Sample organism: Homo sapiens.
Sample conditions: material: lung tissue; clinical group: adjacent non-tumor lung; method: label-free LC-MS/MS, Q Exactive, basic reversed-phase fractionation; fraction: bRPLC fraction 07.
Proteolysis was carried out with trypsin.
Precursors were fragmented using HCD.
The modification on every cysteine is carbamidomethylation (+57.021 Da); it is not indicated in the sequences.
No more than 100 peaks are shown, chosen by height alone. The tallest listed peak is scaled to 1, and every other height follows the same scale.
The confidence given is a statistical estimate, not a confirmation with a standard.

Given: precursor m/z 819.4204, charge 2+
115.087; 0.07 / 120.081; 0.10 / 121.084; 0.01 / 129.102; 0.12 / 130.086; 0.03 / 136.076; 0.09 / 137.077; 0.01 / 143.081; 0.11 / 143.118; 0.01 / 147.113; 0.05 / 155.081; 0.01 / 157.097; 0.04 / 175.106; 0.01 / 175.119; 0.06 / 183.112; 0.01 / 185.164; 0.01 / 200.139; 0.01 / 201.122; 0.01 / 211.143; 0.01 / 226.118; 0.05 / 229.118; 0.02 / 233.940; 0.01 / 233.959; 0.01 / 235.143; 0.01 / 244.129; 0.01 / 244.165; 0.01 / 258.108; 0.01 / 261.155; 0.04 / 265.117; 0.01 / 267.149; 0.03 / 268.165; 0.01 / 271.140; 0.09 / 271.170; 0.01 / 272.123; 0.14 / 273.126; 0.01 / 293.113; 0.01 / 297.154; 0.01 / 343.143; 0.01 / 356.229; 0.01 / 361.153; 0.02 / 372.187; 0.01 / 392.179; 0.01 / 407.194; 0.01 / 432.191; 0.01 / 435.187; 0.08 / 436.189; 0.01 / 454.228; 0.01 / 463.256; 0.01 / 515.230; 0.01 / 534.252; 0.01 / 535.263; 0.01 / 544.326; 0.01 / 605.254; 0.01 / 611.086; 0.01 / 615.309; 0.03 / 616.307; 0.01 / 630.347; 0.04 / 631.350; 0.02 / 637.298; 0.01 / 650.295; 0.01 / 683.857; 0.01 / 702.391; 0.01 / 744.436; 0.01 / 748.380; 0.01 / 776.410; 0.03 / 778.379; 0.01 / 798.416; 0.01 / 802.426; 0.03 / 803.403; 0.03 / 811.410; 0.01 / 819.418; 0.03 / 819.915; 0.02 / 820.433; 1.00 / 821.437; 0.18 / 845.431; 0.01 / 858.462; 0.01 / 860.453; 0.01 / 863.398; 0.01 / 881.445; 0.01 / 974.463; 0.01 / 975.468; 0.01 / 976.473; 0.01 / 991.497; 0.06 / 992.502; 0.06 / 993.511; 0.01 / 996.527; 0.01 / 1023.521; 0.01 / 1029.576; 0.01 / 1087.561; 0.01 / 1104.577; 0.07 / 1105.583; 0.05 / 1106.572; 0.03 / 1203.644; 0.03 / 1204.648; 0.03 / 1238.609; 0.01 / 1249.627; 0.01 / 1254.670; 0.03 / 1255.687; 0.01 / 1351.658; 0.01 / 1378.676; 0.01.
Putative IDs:
* [Carbamyl]-VEYVIGRYPQENK [near certain, 99%]
Chemical formula: C73H112N20O23; Theoretical neutral mass: 1636.8209 Da; Error: +3.3 ppm; Bonds covered: 9 of 12; From protein: Coagulation factor XIII A chain (F13A1, P00488); Location: 102-114; Measured neutral mass: 1636.826 Da
Marked peaks: a1 115.087, y1-H2O 129.102, y1-NH3 130.086, imm(Y) 136.076, imm(Y) iso1 137.077, b1 143.081, y1 147.113, internal PQ 226.118, a2 244.129, internal QE 258.108, y2 261.155, internal EY-CO 265.117, b2 272.123, b2 iso1 273.126, internal EY 293.113, y3-H2O 372.187, internal EYV 392.179, a3 407.194, b3 435.187, b3 iso1 436.189, b4 534.252, y5 615.309, y5 iso1 616.307, y11++ 683.857, y12++ 748.380, y6 778.379, parent++ 819.418, parent++ iso1 819.915, b7 860.453, y8-NH3 974.463, y8-NH3 iso1 975.468, y8 991.497, y8 iso1 992.502, y8 iso2 993.511, b8 1023.521, y9-NH3 1087.561, y9 1104.577, y9 iso1 1105.583, y10 1203.644, y10 iso1 1204.648